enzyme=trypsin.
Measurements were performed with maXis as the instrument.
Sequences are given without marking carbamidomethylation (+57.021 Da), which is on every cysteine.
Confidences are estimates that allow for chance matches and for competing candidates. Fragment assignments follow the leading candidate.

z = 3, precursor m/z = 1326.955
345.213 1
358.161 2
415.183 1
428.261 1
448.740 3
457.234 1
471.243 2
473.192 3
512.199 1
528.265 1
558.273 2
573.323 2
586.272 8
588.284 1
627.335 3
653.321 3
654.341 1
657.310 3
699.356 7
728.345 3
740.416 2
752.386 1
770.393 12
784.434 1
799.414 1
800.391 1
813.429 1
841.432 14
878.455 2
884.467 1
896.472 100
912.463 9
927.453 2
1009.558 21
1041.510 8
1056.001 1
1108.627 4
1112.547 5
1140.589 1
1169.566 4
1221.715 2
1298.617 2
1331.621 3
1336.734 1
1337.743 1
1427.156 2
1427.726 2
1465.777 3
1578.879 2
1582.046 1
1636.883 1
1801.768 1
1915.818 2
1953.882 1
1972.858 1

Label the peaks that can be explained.
345.213 is y3, 573.323 is y5, 799.414 is y7, 896.472 is y8, 448.740 is y8 2+, 1009.558 is y9, 1108.627 is y10, 1221.715 is y11, 1336.734 is y12, 1465.777 is y13, 358.161 is b3, 473.192 is b4, 586.272 is b5, 699.356 is b6, 770.393 is b7, 841.432 is b8, 912.463 is b9, 1041.510 is b10, 1112.547 is b11, 1169.566 is b12, 1298.617 is b13, 878.455 is y8-H2O, 752.386 is b7-H2O, 558.273 is a5, 884.467 is a9, 415.183 is int GLED, 471.243 is int IEDI, 1337.743 is y12 13C

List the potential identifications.
DIEDILAAAEAGEEENDEEGGWGLEDLVLPPELDTPK
Reliability: 0.99